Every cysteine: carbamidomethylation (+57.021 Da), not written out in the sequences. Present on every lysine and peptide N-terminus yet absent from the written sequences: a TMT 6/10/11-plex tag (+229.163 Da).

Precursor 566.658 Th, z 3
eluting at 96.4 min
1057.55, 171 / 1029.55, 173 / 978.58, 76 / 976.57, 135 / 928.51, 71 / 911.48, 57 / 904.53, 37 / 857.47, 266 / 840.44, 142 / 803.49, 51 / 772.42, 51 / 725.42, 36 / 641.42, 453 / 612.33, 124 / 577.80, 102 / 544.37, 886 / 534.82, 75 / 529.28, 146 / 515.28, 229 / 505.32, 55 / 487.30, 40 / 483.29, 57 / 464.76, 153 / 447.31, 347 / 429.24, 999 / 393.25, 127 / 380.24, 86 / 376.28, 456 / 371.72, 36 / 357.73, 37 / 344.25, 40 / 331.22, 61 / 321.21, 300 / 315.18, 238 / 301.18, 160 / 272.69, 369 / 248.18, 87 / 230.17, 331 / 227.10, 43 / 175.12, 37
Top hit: RNEIDAEPPAK (99%)
PTMs: only the fixed ones; Monoisotopic mass: 1696.9514 Da; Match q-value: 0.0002; Taxon: Homo sapiens; Order taken from the database: R1-E3
Peak annotations:
376.28: y1
447.31: y2
544.37: y3
272.69: y3(2+)
641.42: y4
321.21: y4(2+)
315.18: b3(2+)
371.72: b4(2+)
857.47: b5
429.24: b5(2+)
928.51: b6
464.76: b6(2+)
1057.55: b7
529.28: b7(2+)
577.80: b8(2+)
483.29: b2-17
612.33: b3-17
725.42: b4-17
840.44: b5-17
911.48: b6-17
1029.55: a7
227.10: int. EP
230.17: tag ion

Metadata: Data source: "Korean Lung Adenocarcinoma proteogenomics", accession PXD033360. Biological source: Homo sapiens. Experimental condition: material: lung tissue; clinical group: never-smoker lung adenocarcinoma without EGFR or ALK alteration; extract: tryptic peptides, high-pH reversed-phase fraction, global proteome; fraction: 21. The proteins underwent trypsin digestion. Instrument used: Q Exactive. Fragmentation used: HCD.